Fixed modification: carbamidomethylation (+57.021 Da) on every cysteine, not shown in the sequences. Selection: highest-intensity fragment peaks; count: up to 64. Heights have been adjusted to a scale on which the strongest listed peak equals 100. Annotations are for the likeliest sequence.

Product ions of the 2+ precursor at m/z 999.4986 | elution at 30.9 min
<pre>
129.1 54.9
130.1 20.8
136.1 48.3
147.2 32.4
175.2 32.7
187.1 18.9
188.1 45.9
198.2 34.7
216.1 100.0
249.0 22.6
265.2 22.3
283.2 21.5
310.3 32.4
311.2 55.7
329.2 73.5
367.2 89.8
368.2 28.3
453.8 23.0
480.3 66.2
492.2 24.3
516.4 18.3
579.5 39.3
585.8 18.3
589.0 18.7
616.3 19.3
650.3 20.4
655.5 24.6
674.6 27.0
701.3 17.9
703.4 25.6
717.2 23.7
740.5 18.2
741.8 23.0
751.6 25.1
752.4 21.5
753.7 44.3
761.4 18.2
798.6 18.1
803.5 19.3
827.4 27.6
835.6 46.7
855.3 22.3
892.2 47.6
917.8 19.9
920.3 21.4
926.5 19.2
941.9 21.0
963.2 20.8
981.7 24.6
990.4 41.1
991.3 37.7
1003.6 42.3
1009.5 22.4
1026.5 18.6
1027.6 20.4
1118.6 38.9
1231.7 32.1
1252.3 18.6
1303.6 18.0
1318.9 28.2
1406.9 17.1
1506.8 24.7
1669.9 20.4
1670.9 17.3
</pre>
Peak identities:
- y1, 147.2
- y2, 310.3
- y3, 367.2
- y4, 480.3
- y5, 579.5
- y7, 751.6
- y9, 1003.6
- y10, 1118.6
- y11, 1231.7
- y11 2+, 616.3
- y12, 1318.9
- y13 2+, 703.4
- y14, 1506.8
- y15, 1669.9
- y15 2+, 835.6
- y16 2+, 892.2
- b2, 216.1
- b3, 329.2
- b4, 492.2
- b17 2+, 926.5
- y1-H2O, 129.1
- b2-H2O, 198.2
- b3-H2O, 311.2
- a2, 188.1
- precursor-H2O 2+, 990.4
- immonium Y, 136.1
- y3 M+1, 368.2
Best hit: NTIYTSSLDHDTAVIGYK
Confidence: almost certain
Formula: C88H136N22O31
Explained intensity: 58%
Neutral mass: 1996.983 Da

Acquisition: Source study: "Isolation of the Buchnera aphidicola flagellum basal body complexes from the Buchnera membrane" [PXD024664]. The material is from Buchnera aphidicola str. APS (Acyrthosiphon pisum). Buchnera cells isolated from pea aphids, lysed (lysozyme, EDTA, Triton, DNase), pH 10, 5000g spins, 30,000g pellet in TET buffer; SDS-PAGE bands excised; C18 nanoLC-MS/MS on Orbitrap Fusion, HCD; SEQUEST/Proteome Discoverer. The peptides come from proteins digested with trypsin. Data were collected on Orbitrap Fusion. Fragment m/z values are accurate only to about 0.5.